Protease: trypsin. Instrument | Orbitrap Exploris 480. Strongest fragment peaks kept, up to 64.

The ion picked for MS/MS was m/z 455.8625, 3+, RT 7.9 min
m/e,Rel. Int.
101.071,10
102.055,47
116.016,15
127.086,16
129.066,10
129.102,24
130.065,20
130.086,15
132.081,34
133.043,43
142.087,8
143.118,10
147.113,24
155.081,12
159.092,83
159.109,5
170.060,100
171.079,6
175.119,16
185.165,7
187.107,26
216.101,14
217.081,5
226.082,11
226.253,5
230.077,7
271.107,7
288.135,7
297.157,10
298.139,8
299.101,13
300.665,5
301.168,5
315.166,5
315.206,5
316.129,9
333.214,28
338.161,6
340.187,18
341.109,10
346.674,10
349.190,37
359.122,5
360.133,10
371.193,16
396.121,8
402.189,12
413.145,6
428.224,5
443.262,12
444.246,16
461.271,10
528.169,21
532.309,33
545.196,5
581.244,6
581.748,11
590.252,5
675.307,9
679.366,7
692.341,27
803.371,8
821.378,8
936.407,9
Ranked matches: {"WENDEC[+57.0215]AQK[+58.0055]K": "75%"}
Precursor neutral mass: 1364.566 Da
Explained peaks:
147.113 y1
333.214 y2
461.271 y3
532.309 y4
692.341 y5
346.674 y5^2+
821.378 y6
936.407 y7
590.252 y9^2+
316.129 b2
545.196 b4
129.102 y1-H2O
130.086 y1-NH3
443.262 y3-H2O
444.246 y3-NH3
675.307 y5-NH3
338.161 y5-NH3^2+
803.371 y6-H2O
402.189 y6-H2O^2+
581.244 y9-H2O^2+
413.145 b3-NH3
528.169 b4-NH3
288.135 a2
341.109 int END-H2O
359.122 int END
360.133 int C[+57.0215]AQ
101.071 Q immonium
102.055 E immonium
133.043 C(cam) immonium
159.092 W immonium